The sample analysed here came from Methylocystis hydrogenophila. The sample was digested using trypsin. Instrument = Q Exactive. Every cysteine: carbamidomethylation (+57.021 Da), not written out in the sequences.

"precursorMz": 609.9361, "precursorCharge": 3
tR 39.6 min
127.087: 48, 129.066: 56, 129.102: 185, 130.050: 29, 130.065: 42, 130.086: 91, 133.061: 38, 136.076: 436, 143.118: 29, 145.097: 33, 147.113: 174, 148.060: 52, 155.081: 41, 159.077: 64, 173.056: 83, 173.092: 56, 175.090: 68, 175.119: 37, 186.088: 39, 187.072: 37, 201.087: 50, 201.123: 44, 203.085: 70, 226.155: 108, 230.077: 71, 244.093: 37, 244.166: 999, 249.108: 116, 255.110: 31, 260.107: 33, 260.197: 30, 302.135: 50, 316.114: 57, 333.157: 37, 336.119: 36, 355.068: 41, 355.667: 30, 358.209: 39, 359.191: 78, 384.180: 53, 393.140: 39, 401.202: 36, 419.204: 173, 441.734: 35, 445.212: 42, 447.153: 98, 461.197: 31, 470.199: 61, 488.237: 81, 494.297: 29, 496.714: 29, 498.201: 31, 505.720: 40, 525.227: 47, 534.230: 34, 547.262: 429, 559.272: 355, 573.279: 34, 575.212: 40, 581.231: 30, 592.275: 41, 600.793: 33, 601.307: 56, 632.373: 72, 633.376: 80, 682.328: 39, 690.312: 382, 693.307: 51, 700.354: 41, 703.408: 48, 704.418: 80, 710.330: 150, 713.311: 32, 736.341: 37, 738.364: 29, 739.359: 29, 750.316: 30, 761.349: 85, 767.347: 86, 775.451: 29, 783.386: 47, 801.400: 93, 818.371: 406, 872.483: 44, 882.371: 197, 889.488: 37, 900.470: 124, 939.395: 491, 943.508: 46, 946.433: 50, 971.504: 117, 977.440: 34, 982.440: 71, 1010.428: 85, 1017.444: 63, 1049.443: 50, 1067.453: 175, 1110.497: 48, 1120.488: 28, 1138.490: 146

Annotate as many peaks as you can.
129.066 internal-GA | 129.102 y1-H2O | 130.086 y1-NH3 | 136.076 Y immonium | 147.113 y1 | 173.056 internal-GD | 173.092 internal-AE-CO | 175.090 internal-AM-CO | 186.088 internal-GAG | 201.087 internal-AE | 203.085 internal-AM | 226.155 y2-H2O | 230.077 internal-GDG | 244.093 internal-DQ | 244.166 y2 | 260.107 internal-GAM | 316.114 internal-AED | 336.119 internal-YGD | 355.667 b5^2+ | 359.191 y3 | 384.180 b6^2+ | 393.140 internal-YGDG | 419.204 b3 | 445.212 y9^2+ | 447.153 internal-MAED | 461.197 b8-H2O^2+ | 470.199 b8^2+ | 488.237 y4 | 496.714 b9-H2O^2+ | 505.720 b9^2+ | 525.227 b10-H2O^2+ | 534.230 b10^2+ | 547.262 b4 | 559.272 y5 | 682.328 a5 | 690.312 y6 | 710.330 b5 | 750.316 b6-NH3 | 761.349 y7 | 767.347 b6 | 818.371 y8 | 882.371 b7 | 939.395 b8 | 946.433 y10 | 982.440 a9 | 1010.428 b9 | 1049.443 b10-H2O | 1067.453 b10 | 1110.497 a11 | 1120.488 b11-H2O | 1138.490 b11

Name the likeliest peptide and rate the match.
* RFDQYGDGAGAMAEDPK (very high)

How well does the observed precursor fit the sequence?
The computed m/z is 609.9371; the error is therefore -1.6 ppm.